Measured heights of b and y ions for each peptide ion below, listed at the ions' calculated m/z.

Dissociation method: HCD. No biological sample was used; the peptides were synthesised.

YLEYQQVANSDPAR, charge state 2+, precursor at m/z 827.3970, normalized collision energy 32
175.119, 8 "y1"
277.155, 50 "b2"
343.209, 100 "y3"
406.197, 31 "b3"
458.236, 4 "y4"
545.268, 9 "y5"
569.261, 7 "b4"
659.311, 19 "y6"
697.319, 3 "b5"
730.348, 59 "y7"
825.378, 3 "b6"
829.416, 47 "y8"
924.446, 5 "b7"
957.475, 42 "y9"
1085.533, 33 "y10"
1248.597, 31 "y11"
1377.639, 24 "y12"

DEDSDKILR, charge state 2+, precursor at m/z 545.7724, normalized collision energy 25
175.119, 24 "y1"
245.077, 44 "b2"
265.195, 1 "y4(2+)"
288.203, 17 "y2"
360.104, 25 "b3"
366.224, 32 "y6(2+)"
401.287, 19 "y3"
423.738, 98 "y7(2+)"
447.136, 6 "b4"
488.259, 100 "y8(2+)"
529.382, 33 "y4"
562.163, 12 "b5"
644.409, 17 "y5"
690.258, 3 "b6"
731.441, 29 "y6"
803.342, 7 "b7"
846.468, 44 "y7"
916.426, 9 "b8"

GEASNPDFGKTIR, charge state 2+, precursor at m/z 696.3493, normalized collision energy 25
175.119, 9 "y1"
187.071, 19 "b2"
258.108, 19 "b3"
288.203, 2 "y2"
345.140, 11 "b4"
389.251, 9 "y3"
459.183, 13 "b5"
467.261, 15 "y8(2+)"
517.346, 2 "y4"
524.283, 17 "y9(2+)"
567.799, 28 "y10(2+)"
574.367, 10 "y5"
603.317, 49 "y11(2+)"
667.839, 2 "y12(2+)"
671.263, 7 "b7"
721.436, 20 "y6"
818.332, 3 "b8"
836.462, 5 "y7"
933.515, 100 "y8"
1003.448, 3 "b10"
1047.558, 15 "y9"
1134.590, 8 "y10"
1205.627, 4 "y11"
1217.580, 2 "b12"

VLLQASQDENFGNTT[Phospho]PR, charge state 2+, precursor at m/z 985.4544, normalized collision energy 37
175.119, 11 "y1"
213.160, 49 "b2"
272.172, 100 "y2"
326.244, 9 "b3"
725.298, 8 "y6"
986.409, 3 "y8"
1115.452, 6 "y9"

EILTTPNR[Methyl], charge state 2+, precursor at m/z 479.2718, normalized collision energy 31
189.135, 9 "y1"
243.134, 33 "b2"
251.143, 3 "y4(2+)"
303.178, 2 "y2"
356.218, 2 "b3"
400.230, 68 "y3"
501.278, 54 "y4"
602.326, 100 "y5"
715.410, 88 "y6"
828.494, 1 "y7"

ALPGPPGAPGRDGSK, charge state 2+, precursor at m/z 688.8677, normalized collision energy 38
147.113, 14 "y1"
185.128, 8 "b2"
291.166, 7 "y3"
358.688, 4 "y7(2+)"
394.206, 3 "y8(2+)"
406.193, 3 "y4"
471.244, 52 "y10(2+)"
519.770, 99 "y11(2+)"
548.281, 9 "y12(2+)"
596.807, 23 "y13(2+)"
716.369, 41 "y7"
787.406, 7 "y8"
844.427, 33 "y9"
941.480, 100 "y10"
1038.533, 11 "y11"
1095.554, 25 "y12"
1192.607, 12 "y13"

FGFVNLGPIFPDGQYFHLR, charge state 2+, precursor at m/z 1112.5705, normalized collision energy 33
175.119, 14 "y1"
205.097, 15 "b2"
288.203, 11 "y2"
352.166, 52 "b3"
425.262, 16 "y3"
451.234, 9 "b4"
565.277, 12 "b5"
566.780, 5 "y9(2+)"
572.330, 10 "y4"
640.315, 9 "y10(2+)"
678.361, 18 "b6"
735.382, 15 "b7"
745.383, 6 "y12(2+)"
773.894, 3 "y13(2+)"
830.436, 3 "y14(2+)"
863.452, 3 "y6"
887.457, 2 "y15(2+)"
920.474, 83 "y7"
1035.501, 6 "y8"
1092.588, 2 "b10"
1132.553, 100 "y9"
1279.622, 37 "y10"
1392.706, 4 "y11"
1489.759, 46 "y12"
1546.780, 62 "y13"
1659.864, 7 "y14"
1773.907, 5 "y15"

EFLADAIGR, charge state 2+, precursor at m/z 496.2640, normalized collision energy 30
175.119, 4 "y1"
232.140, 17 "y2"
277.118, 27 "b2"
345.224, 12 "y3"
358.208, 2 "y7(2+)"
390.202, 4 "b3"
416.262, 42 "y4"
531.289, 72 "y5"
602.326, 100 "y6"
715.410, 56 "y7"
862.478, 2 "y8"

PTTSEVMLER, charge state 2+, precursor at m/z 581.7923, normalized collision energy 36
175.119, 29 "y1"
199.108, 25 "b2"
300.155, 1 "b3"
304.162, 5 "y2"
387.187, 1 "b4"
417.246, 7 "y3"
516.230, 1 "b5"
548.286, 24 "y4"
615.298, 1 "b6"
647.354, 41 "y5"
776.397, 26 "y6"
863.429, 56 "y7"
964.477, 100 "y8"
1065.525, 74 "y9"

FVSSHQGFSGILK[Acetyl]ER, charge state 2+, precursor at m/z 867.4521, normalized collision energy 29
175.119, 13 "y1"
247.144, 8 "b2"
304.162, 8 "y2"
474.267, 8 "y3"
558.267, 15 "b5"
587.351, 10 "y4"
657.352, 48 "y11(2+)"
686.326, 29 "b6"
700.868, 21 "y12(2+)"
743.347, 4 "b7"
744.384, 68 "y13(2+)"
757.457, 11 "y6"
793.918, 8 "y14(2+)"
844.489, 32 "y7"
890.416, 8 "b8"
991.557, 16 "y8"
1048.579, 100 "y9"
1147.553, 9 "b11"
1176.637, 60 "y10"
1260.637, 3 "b12"
1313.696, 13 "y11"
1487.760, 10 "y13"